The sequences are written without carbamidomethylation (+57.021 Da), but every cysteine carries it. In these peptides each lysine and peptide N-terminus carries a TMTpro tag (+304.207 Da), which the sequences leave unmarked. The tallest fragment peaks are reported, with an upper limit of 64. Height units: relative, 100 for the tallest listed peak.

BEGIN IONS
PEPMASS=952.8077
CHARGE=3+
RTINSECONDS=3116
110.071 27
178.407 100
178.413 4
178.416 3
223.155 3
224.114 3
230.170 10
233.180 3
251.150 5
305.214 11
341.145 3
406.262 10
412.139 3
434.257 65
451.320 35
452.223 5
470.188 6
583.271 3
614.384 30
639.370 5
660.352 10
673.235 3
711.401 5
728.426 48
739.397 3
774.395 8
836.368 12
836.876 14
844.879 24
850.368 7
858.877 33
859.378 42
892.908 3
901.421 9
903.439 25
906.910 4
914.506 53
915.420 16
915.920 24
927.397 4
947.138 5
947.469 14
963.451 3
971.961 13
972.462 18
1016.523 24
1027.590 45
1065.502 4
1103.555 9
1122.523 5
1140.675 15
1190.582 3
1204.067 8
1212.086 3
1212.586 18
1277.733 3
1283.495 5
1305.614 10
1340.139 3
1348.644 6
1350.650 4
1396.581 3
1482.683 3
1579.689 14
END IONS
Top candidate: EPENEISSDCNHLLWNYK 0.99
Chemical formula: C113[13C]14H192N28[15N]4O40S
Theoretical neutral mass: 2855.4045 Da
Explained intensity: 72%
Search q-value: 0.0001
Protein match: Golgi apparatus protein 1 (GLG1, Q92896)
Position in protein: 146-163
Neutral mass: 2855.401 Da
Assigned peaks: y1+ 451.320; y2+ 614.384; y3+ 728.426; y4+ 914.506; y5+ 1027.590; y6+ 1140.675; y7+ 1277.733; y7++ 639.370; y17++ 1212.086; b1+ 434.257; b3+ 660.352; b4+ 774.395; b5+ 903.439; b6+ 1016.523; b7+ 1103.555; b8+ 1190.582; b9+ 1305.614; b11+ 1579.689; b12++ 858.877; b13++ 915.420; b14++ 971.961; y3-NH3+ 711.401; b12-NH3++ 850.368; b13-NH3++ 906.910; b14-NH3++ 963.451; a1+ 406.262; prec-NH3+++ 947.138; internal HL-CO 223.155; internal HL 251.150; internal PEN 341.145; internal CNH 412.139; internal PENE 470.188; internal PENEI 583.271; imm H 110.071; intact tag 305.214; b12++ isotope 859.378; b13++ isotope 915.920; prec-NH3+++ isotope 947.469; b14++ isotope 972.462

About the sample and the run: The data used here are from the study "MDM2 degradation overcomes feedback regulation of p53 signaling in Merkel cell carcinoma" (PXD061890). Material from Homo sapiens was analysed. Protease: trypsin. Tandem mass spectra were obtained on Orbitrap Fusion Lumos by means of HCD fragmentation.